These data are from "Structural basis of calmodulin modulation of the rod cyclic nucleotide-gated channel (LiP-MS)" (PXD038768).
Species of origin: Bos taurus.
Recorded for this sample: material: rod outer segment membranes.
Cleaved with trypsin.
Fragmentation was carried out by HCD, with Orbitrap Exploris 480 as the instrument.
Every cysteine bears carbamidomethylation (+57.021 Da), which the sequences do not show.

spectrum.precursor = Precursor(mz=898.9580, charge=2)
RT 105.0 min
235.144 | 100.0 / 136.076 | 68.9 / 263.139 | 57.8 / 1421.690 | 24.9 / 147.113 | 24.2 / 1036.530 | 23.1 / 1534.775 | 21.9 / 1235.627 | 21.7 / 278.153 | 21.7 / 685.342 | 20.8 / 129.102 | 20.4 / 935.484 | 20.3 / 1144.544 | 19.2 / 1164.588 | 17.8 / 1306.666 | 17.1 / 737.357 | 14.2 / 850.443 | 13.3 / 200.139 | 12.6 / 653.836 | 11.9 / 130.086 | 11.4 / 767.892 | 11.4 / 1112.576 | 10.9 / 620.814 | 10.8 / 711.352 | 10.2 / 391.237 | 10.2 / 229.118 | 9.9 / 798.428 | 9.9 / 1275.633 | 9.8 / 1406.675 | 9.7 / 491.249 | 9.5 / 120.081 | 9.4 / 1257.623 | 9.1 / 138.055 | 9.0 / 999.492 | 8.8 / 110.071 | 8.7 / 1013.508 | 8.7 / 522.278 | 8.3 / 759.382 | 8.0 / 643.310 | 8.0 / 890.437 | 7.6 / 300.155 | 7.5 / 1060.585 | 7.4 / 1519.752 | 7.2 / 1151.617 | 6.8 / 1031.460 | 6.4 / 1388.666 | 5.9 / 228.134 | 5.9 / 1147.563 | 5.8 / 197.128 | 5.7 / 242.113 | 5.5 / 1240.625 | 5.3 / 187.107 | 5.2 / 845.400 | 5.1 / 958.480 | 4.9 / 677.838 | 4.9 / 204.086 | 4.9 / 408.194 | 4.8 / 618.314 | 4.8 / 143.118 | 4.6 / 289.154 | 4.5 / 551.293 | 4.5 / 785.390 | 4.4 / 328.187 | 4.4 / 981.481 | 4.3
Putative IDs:
  YVLDAAQTHIYMLMK [near certain, 99%]
Chemical formula: C82H129N19O22S2
Precursor mass error: +0.7 ppm
Share of listed intensity explained: 78%
Bond coverage: 13 of 14
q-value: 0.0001
Protein: Regulator of G-protein signaling 9 (RGS9, O46469)
Protein positions: 383-397
Taxon: Bos taurus
Precursor neutral mass: 1795.901 Da
Order taken from the database: Y1-V2
Assignments:
235.144 | 100.0 [a2] / 136.076 | 68.9 [immonium Y] / 263.139 | 57.8 [b2] / 1421.690 | 24.9 [y12] / 147.113 | 24.2 [y1] / 1036.530 | 23.1 [y8] / 1534.775 | 21.9 [y13] / 1235.627 | 21.7 [y10] / 278.153 | 21.7 [y2] / 685.342 | 20.8 [y5] / 129.102 | 20.4 [y1-18] / 935.484 | 20.3 [y7] / 1144.544 | 19.2 [n/a] / 1164.588 | 17.8 [y9] / 1306.666 | 17.1 [y11] / 737.357 | 14.2 [n/a] / 850.443 | 13.3 [n/a] / 200.139 | 12.6 [n/a] / 653.836 | 11.9 [y11^2+] / 130.086 | 11.4 [y1-17] / 767.892 | 11.4 [y13^2+] / 1112.576 | 10.9 [b10] / 620.814 | 10.8 [n/a] / 711.352 | 10.2 [y12^2+] / 391.237 | 10.2 [y3] / 229.118 | 9.9 [LD internal] / 798.428 | 9.9 [y6] / 1275.633 | 9.8 [b11] / 1406.675 | 9.7 [b12] / 491.249 | 9.5 [b4] / 120.081 | 9.4 [n/a] / 1257.623 | 9.1 [b11-18] / 138.055 | 9.0 [n/a] / 999.492 | 8.8 [b9] / 110.071 | 8.7 [immonium H] / 1013.508 | 8.7 [n/a] / 522.278 | 8.3 [y4] / 759.382 | 8.0 [y13-17^2+] / 643.310 | 8.0 [n/a] / 890.437 | 7.6 [parent-17^2+] / 300.155 | 7.5 [LDA internal] / 1060.585 | 7.4 [n/a] / 1519.752 | 7.2 [b13] / 1151.617 | 6.8 [n/a] / 1031.460 | 6.4 [n/a] / 1388.666 | 5.9 [b12-18] / 228.134 | 5.9 [n/a] / 1147.563 | 5.8 [y9-17] / 197.128 | 5.7 [n/a] / 242.113 | 5.5 [n/a] / 1240.625 | 5.3 [n/a] / 187.107 | 5.2 [n/a] / 845.400 | 5.1 [b8-17] / 958.480 | 4.9 [n/a] / 677.838 | 4.9 [n/a] / 204.086 | 4.9 [n/a] / 408.194 | 4.8 [IYM internal] / 618.314 | 4.8 [y10^2+] / 143.118 | 4.6 [n/a] / 289.154 | 4.5 [n/a] / 551.293 | 4.5 [n/a] / 785.390 | 4.4 [n/a] / 328.187 | 4.4 [VLD internal] / 981.481 | 4.3 [b9-18]